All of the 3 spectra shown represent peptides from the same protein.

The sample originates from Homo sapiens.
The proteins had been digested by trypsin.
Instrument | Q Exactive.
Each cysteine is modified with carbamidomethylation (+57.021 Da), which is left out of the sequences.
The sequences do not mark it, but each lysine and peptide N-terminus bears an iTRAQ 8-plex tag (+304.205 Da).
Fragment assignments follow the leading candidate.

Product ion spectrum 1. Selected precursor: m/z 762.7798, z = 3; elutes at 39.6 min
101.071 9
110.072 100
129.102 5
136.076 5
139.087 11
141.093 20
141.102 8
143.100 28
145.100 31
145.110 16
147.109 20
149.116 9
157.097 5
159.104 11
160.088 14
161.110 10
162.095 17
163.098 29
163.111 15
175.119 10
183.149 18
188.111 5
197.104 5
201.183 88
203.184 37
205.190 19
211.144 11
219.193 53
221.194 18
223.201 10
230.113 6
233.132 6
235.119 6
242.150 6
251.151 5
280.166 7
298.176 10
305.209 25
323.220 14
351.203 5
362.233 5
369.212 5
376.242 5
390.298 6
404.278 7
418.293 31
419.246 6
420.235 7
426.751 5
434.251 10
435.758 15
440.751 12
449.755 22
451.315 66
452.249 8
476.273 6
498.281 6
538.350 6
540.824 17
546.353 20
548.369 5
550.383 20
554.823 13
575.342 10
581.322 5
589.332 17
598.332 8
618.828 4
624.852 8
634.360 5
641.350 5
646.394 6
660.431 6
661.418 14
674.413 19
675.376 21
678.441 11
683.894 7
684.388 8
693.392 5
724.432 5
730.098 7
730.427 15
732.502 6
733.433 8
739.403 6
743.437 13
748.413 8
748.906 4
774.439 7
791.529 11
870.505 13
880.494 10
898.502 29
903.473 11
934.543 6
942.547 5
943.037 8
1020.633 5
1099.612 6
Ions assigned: 451.32 y1 +K | 550.38 y2 +V | 678.44 y3 +Q | 791.53 y4 +I | 1020.63 y6 +TQ | 646.39 y9++ +LSA | 418.29 b1 +L | 546.35 b2 +Q | 674.41 b3 +Q | 898.50 b5 +SH | 449.76 b5++ | 498.28 b6++ +P | 554.82 b7++ +L | 598.33 b8++ +S | 684.39 b10++ +AT | 748.41 b11++ +Q | 660.43 y3-H2O | 661.42 y3-NH3 | 743.44 b4-H2O | 880.49 b5-H2O | 440.75 b5-H2O++ | 589.33 b8-H2O++ | 624.85 b9-H2O++ | 675.38 b10-H2O++ | 739.40 b11-H2O++ | 390.30 a1 | 870.51 a5 | 280.17 int. PLS-H2O | 298.18 int. PLS | 369.21 int. PLSA | 101.07 imm(Q) | 110.07 imm(H)
Rank 1: LQQSHPLSATQIQVK
P(correct): 0.99

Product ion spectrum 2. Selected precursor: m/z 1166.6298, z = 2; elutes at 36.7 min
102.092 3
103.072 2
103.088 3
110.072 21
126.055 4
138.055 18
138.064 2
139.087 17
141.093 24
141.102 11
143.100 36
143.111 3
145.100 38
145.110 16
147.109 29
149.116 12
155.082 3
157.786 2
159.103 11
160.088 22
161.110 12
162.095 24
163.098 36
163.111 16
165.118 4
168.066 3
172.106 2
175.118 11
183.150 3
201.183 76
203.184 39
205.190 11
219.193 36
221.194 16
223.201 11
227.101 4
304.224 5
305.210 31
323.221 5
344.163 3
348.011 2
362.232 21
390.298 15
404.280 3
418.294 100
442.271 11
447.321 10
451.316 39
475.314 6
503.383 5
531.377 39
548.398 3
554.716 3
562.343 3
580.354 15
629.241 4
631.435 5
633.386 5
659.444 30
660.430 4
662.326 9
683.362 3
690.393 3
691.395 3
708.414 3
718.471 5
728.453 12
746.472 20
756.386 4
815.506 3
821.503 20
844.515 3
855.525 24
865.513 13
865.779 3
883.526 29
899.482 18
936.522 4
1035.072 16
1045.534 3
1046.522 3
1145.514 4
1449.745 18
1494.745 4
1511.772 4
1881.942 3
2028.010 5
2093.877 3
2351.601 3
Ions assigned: 451.32 y1 +K | 580.35 y2 +E | 708.41 y3 +Q | 821.50 y4 +L | 936.52 y5 +D | 1449.75 y10 | 418.29 b1 +L | 531.38 b2 +I | 659.44 b3 +Q | 746.47 b4 +S | 883.53 b5 +H | 1511.77 b11 | 756.39 b11++ | 1881.94 b14 +LQE | 562.34 y2-H2O | 691.40 y3-NH3 | 728.45 b4-H2O | 865.51 b5-H2O | 1494.75 b11-NH3 | 390.30 a1 | 503.38 a2 | 631.44 a3 | 718.47 a4 | 629.24 int. PESAED | 110.07 imm(H) | 305.21 intact tag
Rank 1: LIQSHPESAEDLQEK
P(correct): 0.99

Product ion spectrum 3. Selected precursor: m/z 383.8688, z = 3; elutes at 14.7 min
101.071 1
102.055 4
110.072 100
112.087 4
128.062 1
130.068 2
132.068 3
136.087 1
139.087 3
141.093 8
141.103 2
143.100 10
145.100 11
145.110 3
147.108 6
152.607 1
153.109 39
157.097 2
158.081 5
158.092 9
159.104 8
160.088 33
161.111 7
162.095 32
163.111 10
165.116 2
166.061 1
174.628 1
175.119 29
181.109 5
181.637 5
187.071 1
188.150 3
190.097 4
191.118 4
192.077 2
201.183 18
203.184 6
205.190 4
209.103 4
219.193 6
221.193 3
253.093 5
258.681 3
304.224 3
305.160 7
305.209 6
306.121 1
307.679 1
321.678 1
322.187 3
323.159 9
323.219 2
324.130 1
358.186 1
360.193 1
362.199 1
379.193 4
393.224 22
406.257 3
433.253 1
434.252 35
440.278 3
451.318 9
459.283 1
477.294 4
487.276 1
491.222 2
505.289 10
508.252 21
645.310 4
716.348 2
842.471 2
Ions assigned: 175.12 y1 +R | 322.19 y2 +F | 393.22 y3 +A | 508.25 y4 +D | 645.31 y5 +H | 323.16 y5++ | 716.35 y6 +A | 434.25 b1 +E | 505.29 b2 +A | 321.68 b3++ +H | 379.19 b4++ +D | 158.09 y1-NH3 | 305.16 y2-NH3 | 491.22 y4-NH3 | 487.28 b2-H2O | 406.26 a1 | 477.29 a2 | 181.11 int. AH-CO | 187.07 int. DA | 209.10 int. AH | 253.09 int. HD | 324.13 int. AHD | 102.06 imm(E) | 110.07 imm(H) | 112.09 imm(R-NH3)
Rank 1: EAHDAFR
P(correct): 0.99

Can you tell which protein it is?
Spectrin alpha chain, non-erythrocytic 1 (SPTAN1, Q13813).